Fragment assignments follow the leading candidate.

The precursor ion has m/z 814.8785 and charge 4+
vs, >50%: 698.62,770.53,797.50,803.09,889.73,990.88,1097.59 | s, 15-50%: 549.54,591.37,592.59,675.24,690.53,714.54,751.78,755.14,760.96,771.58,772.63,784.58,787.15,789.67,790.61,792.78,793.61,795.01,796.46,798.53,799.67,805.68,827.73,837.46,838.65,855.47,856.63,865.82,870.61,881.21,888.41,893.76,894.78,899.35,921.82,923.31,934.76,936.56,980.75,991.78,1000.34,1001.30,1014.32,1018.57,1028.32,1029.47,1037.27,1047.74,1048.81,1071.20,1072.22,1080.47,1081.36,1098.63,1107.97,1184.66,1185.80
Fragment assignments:
* 549.54 = y9 2+
* 591.37 = y5
* 690.53 = y6 or b7
* 789.67 = b8
* 797.50 = b15-H2O 2+
* 837.46 = y7
* 870.61 = b16 2+ or b9-H2O
* 881.21 = y15 2+
* 888.41 = b9
* 899.35 = b17 2+
* 980.75 = b18 2+
* 1018.57 = y17 2+
* 1028.32 = b19-H2O 2+
* 1037.27 = b19 2+
* 1097.59 = y9
* 1098.63 = y9 isotope
* 1184.66 = y10
* 1185.80 = y10 isotope
Proposed peptide: STATTLDVVEGM(+15.99)QFDQGYLSPYFVTDAER (high, 90%)
PTMs: oxidation on M12 | Precursor mass error: -2.1 ppm | Intensity explained: 31% | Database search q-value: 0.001

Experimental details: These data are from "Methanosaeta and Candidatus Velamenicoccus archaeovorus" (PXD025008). The peptides come from proteins digested with trypsin. Instrument: LTQ Orbitrap Velos, CID. Expect fragment mass errors of up to 0.5 m/z.